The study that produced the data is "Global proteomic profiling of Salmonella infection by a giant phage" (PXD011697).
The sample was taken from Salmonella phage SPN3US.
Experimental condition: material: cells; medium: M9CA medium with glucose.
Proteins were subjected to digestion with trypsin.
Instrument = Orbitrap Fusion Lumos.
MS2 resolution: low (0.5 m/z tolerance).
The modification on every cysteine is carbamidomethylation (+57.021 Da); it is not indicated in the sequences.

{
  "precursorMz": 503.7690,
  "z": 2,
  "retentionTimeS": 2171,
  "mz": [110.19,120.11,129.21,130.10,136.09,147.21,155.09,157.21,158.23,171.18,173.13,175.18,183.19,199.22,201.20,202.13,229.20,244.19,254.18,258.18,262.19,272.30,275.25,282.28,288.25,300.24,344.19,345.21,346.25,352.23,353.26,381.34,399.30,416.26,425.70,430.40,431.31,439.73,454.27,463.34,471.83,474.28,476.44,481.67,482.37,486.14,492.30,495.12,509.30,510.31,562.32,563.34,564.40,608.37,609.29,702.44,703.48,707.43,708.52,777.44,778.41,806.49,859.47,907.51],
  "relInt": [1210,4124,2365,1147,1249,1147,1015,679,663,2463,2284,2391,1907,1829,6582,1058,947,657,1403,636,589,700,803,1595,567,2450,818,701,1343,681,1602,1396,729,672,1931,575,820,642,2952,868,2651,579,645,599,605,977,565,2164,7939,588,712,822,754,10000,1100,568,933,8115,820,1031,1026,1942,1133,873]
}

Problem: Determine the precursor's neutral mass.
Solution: The calculation (m/z − 1.00728) × 2 returns 1005.523 Da.

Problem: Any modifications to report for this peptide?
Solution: No.

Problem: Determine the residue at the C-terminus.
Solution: The residue is arginine (R).

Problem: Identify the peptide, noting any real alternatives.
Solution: EAVVVYNGR
How sure: 99%

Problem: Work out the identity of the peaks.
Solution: 136.09 [immonium Y], 157.21 [y1-H2O], 173.13 [a2], 175.18 [y1], 183.19 [b2-H2O], 201.20 [b2], 272.30 [a3], 282.28 [b3-H2O], 300.24 [b3], 346.25 [y3], 381.34 [b4-H2O], 399.30 [b4], 492.30 [y4-NH3], 509.30 [y4], 510.31 [y4 M+1], 608.37 [y5], 609.29 [y5 M+1], 707.43 [y6], 708.52 [y6 M+1], 806.49 [y7]

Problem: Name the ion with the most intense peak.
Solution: Identity of m/z 608.37: y5 - the last 5 residues (VYNGR), charge 1+.

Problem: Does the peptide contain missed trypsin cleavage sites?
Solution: No missed cleavages.

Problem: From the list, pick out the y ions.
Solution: y1, y3, y4, y5, y6 and y7.